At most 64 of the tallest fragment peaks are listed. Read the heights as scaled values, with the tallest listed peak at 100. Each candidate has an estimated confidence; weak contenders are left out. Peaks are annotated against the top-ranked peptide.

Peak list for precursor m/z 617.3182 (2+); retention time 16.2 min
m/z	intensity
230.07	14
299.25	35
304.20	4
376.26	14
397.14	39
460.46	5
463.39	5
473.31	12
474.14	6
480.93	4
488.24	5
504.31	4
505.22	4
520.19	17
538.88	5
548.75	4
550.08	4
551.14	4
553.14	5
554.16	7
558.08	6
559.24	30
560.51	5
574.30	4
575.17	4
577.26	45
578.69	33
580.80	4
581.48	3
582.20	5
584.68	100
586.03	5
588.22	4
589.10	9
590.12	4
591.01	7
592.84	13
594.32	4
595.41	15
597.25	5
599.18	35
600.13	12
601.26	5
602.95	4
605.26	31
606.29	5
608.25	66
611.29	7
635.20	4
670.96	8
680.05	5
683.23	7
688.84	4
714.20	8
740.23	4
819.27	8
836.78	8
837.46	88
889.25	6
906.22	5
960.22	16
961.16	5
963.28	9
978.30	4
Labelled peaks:
- y1, 376.26
- y2, 463.39
- y3, 520.19
- y4, 683.23
- y5, 740.23
- y6, 837.46
- b1, 397.14
- b3, 551.14
- b4, 714.20
- y6-H2O, 819.27
- p-H2O(2+), 608.25
Sequence: [+229.1629]-S[+79.9663]PGYGSK[+229.1629]
Confidence: 0.99
Mods: a TMT 6/10/11-plex tag on the N-terminus, phosphorylation on S1 and a TMT 6/10/11-plex tag on K7
Calculated mass: 1232.6208 Da
Error: +0.8 ppm
Share of listed intensity explained: 30%
Backbone bonds with an ion: 6 of 6
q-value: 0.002
Neutral mass: 1232.622 Da

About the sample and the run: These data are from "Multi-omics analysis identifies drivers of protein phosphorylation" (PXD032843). The sample originates from Mus musculus. The sample was digested using trypsin. The technique used to fragment the peptides was CID. Fragments were measured at unit resolution, so match them within 0.5 m/z.